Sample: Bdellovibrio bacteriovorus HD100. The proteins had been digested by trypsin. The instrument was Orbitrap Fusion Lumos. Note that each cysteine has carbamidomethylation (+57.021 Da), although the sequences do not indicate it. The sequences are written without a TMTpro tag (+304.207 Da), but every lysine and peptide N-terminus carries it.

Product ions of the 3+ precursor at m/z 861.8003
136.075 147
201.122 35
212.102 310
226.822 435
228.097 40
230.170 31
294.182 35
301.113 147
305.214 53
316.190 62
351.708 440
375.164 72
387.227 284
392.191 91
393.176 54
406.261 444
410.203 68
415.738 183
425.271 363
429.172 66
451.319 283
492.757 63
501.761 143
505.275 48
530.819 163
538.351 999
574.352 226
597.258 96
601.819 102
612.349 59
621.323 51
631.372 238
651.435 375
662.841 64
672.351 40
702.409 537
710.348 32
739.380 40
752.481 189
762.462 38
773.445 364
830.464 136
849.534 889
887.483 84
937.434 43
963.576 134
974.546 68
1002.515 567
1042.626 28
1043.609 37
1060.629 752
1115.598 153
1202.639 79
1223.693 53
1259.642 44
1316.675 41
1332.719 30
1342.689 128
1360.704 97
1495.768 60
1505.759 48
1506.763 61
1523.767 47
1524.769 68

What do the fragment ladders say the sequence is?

The precursor's neutral mass is 2582.379 Da, given m/z 861.8003 and charge 3+.

Series: y; read from: C-terminus; start: water plus a proton (19.018):
y1 451.319: +432.301 = K(+304.21)
y2 538.351: +87.032 = S
y3 651.435: +113.084 = L/I
y4 752.481: +101.046 = T
y5 849.534: +97.053 = P
y6 963.576: +114.042 = N
y7 1060.629: +97.053 = P
y8 1223.693: +163.064 = Y
Last y ion to MH+: 1359.69 = a stretch that the mass alone does not identify

b ions, from the N-terminus, starting at a proton (1.007):
b1 406.261: +405.254 = T with the terminal +304.21
b3 574.352: +168.091 = a gap that fits A + P (order open)
b4 631.372: +57.020 = G
b5 702.409: +71.037 = A
b6 773.445: +71.036 = A
b7 830.464: +57.019 = G
b8 887.483: +57.019 = G
b9 1002.515: +115.032 = D
b10 1115.598: +113.083 = L/I
b11 1202.639: +87.041 = S
b12 1259.642: +57.003 = G
b13 1360.704: +101.062 = T
b14 1523.767: +163.063 = Y

What the steps support is T{168.091}GAAGGDLSGTYPNPTLSK; they leave the rest open. Mass does not tell L from I, so L stands for either.

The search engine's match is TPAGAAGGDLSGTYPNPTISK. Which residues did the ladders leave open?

168.091 Da is PA, whose residues add up to 168.090.
Total: 2582.384 Da calculated, 2582.379 Da from the precursor.

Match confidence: 99%
Ions assigned: Imm-Y (136.075); int LS (201.122); int PN (212.102); int AGGD (301.113); cleaved tag (305.214); int YPN (375.164); b1 (406.261); int PNPT (410.203); y5^2 (425.271); y1 (451.319); y7^2 (530.819); y2 (538.351); b3 (574.352); y8^2 (612.349); b4 (631.372); y3 (651.435); b5 (702.409); y4 (752.481); b6 (773.445); b7 (830.464); y5 (849.534); b8 (887.483); y6 (963.576); b9 (1002.515); y7-18 (1042.626); y7-17 (1043.609); y7 (1060.629); b10 (1115.598); b11 (1202.639); y8 (1223.693); b12 (1259.642); b13-18 (1342.689); b13 (1360.704); a14 (1495.768); b14-18 (1505.759); b14-18+i (1506.763); b14 (1523.767); b14+i (1524.769)